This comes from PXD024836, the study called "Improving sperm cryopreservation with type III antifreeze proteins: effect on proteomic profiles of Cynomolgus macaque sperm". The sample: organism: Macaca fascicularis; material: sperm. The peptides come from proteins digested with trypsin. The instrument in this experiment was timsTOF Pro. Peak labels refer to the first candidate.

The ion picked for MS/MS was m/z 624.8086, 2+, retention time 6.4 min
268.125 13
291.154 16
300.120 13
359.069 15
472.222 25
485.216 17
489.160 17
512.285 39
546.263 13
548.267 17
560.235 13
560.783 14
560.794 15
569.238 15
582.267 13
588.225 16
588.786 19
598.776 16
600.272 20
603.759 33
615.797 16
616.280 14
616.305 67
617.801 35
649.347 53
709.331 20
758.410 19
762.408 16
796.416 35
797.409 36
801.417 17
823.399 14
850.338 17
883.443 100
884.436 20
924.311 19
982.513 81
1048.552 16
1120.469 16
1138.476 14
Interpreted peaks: 883.443 [y7]; 982.513 [y8]; 649.347 [y5]; 512.285 [y4]; 796.416 [y6]; 600.272 [b5]; 582.267 [b5-H2O]
Matches:
  EHVSFHHSIR (prob. 99%)
Precursor error: -10.6 ppm
Bonds covered: 5 of 9
Specificity: one end was not made by the enzyme